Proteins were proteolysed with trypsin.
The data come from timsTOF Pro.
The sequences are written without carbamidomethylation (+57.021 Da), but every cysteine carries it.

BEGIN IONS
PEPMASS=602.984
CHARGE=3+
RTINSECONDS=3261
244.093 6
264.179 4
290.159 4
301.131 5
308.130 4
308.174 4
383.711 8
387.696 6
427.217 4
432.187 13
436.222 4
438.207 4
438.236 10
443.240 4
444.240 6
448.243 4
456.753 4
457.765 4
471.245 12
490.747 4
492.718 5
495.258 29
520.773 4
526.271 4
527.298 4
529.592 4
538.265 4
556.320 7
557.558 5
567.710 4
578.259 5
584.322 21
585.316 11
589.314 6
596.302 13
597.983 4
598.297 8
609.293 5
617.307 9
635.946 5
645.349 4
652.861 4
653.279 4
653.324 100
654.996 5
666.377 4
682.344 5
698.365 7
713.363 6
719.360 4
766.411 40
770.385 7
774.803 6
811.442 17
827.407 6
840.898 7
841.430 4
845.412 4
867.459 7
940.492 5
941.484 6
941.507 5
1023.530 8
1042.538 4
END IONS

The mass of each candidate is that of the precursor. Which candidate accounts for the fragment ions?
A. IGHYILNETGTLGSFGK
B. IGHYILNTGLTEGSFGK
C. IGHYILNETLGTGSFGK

(C)
Matched b and y fragment ions: 9 for A, 6 for B and 11 for C.

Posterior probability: 99%
Assigned peaks: internal-NE (244.093); b3-H2O (290.159); internal-HY (301.131); b3 (308.174); y8^2 (383.711); y4 (438.236); y5 (495.258); internal-HYIL (527.298); b5 (584.322); y6 (596.302); y7 (653.324); y8 (766.411); b7 (811.442); y9 (867.459); b8 (940.492); b9-H2O (1023.530)